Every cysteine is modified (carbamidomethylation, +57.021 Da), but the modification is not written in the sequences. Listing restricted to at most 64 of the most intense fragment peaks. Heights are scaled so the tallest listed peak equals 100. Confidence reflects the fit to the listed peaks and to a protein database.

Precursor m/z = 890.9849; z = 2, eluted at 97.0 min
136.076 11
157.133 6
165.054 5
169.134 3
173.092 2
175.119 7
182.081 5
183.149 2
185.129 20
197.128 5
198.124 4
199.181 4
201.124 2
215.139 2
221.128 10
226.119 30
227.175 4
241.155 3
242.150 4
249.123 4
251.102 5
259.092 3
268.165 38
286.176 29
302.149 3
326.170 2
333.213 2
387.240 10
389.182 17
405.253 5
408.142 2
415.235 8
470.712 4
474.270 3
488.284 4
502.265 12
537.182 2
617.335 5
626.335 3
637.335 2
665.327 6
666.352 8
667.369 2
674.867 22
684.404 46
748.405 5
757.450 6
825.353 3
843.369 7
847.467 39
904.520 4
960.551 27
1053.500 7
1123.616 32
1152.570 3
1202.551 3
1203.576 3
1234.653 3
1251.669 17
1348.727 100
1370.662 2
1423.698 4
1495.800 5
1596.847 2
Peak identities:
175.119  y1
488.284  y4
684.404  y6
847.467  y7
960.551  y8
1123.616  y9
1251.669  y10
626.335  y10^2
1348.727  y11
674.867  y11^2
1495.800  y12
748.405  y12^2
1596.847  y13
185.129  b2
286.176  b3
1234.653  y10-NH3
617.335  y10-H2O^2
666.352  y11-NH3^2
268.165  b3-H2O
415.235  b4-H2O
157.133  a2
169.134  int PV-CO
173.092  int AT
197.128  int PV
198.124  int PQ-CO
221.128  int TF-CO
226.119  int PQ
249.123  int TF
389.182  int PQY
502.265  int PQYL
665.327  int PQYLY
136.076  imm Y
Matches:
1. IATFPQYLYPVALER (prob. 99%)
Bond coverage: 10 of 14
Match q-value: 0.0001
Protein: Aldehyde-alcohol dehydrogenase (GL50803_0093358, A8B3J7)
Protein's organism: Giardia intestinalis
Order not fixed by the main ion series: I1-A2, P10-V11, A12-E14

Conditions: Species of origin: Giardia lamblia ATCC 50803. Sample details: material: trophozoite cells; medium: TYI-S-33; strain: WB-C6; genotype: parental, metronidazole sensitive. The digest was prepared with trypsin. Recorded with HCD fragmentation (instrument: Q Exactive Plus).